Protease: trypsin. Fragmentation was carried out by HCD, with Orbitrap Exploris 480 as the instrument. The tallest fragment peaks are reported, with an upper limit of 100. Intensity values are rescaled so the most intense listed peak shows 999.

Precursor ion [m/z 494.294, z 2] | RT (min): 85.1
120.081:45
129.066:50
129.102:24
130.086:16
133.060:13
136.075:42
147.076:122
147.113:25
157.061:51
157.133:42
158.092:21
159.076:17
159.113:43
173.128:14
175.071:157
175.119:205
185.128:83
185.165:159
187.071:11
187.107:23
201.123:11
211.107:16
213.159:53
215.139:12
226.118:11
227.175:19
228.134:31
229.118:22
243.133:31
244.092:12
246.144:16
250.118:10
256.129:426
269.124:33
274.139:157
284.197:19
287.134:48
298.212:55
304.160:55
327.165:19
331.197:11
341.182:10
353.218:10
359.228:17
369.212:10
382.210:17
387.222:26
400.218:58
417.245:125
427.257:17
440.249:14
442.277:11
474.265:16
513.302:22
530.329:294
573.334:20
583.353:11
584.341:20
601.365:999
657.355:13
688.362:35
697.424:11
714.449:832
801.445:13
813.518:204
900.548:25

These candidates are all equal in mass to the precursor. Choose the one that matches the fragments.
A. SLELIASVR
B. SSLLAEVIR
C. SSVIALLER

Answer C: SSVIALLER.

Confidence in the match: 99%
Assigned peaks:
147.076  a(2)
157.061  b(2)-H2O
157.133  internal IA-CO
158.092  y(1)-NH3
159.113  internal SV-CO
175.071  b(2)
175.119  y(1)
185.128  internal IA
185.165  internal VI-CO
187.107  internal SV
213.159  internal VI
215.139  internal LE-CO
227.175  internal LL
243.133  internal LE
246.144  a(3)
256.129  b(3)-H2O
274.139  b(3)
284.197  internal VIA
287.134  y(2)-NH3
298.212  internal IAL
304.160  y(2)
359.228  a(4)
369.212  b(4)-H2O
387.222  b(4)
400.218  y(3)-NH3
417.245  y(3)
427.257  internal ALLE
440.249  b(5)-H2O
513.302  y(4)-NH3
530.329  y(4)
583.353  y(5)-H2O
584.341  y(5)-NH3
601.365  y(5)
697.424  y(6)-NH3
714.449  y(6)
813.518  y(7)
900.548  y(8)